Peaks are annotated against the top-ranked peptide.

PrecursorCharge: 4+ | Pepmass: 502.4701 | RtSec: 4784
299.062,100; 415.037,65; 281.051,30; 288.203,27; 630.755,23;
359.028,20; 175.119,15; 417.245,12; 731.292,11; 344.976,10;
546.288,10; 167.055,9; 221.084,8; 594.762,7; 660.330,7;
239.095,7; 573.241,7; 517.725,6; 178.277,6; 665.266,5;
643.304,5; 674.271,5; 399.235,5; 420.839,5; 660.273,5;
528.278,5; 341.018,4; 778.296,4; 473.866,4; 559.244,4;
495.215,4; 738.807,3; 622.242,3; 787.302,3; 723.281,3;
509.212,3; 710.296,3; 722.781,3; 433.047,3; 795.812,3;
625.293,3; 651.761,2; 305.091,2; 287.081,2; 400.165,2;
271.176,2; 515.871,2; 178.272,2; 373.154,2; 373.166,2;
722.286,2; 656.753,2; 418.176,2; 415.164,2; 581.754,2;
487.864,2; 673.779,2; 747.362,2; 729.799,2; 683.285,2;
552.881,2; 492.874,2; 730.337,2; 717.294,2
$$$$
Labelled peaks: 175.12 y1 | 271.18 y2-NH3 | 287.08 b3-H2O | 288.20 y2 | 305.09 b3 | 399.24 y3-H2O | 400.17 b4-H2O | 417.25 y3 | 418.18 b4 | 528.28 y4-H2O | 546.29 y4 | 643.30 y5-NH3 | 660.33 y5 | 710.30 y11++ | 729.80 y12-H2O++ | 730.34 y6-NH3 | 738.81 y12++ | 747.36 y6
First choice: C(cam)GSILGPFFQDSNEEIR with a calcium ion in place of two protons (+37.947 Da); the site is not settled
Conf.: 90%
Protein match: DNA replication licensing factor MCM2 (MCM2, P29469)

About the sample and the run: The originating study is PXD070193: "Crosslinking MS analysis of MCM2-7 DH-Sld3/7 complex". The biological material was derived from Saccharomyces cerevisiae. The sample: run type: fraction series; material: purified MCM2-7 double hexamer-Sld3/Sld7 protein complex; treatment: BS3 crosslinking; dose: 5 mM BS3; extract: tryptic peptides, size exclusion enriched crosslinked peptides; fraction: SEC fraction 10. Digestion was done with trypsin. Measurements were performed with Orbitrap Fusion Lumos as the instrument.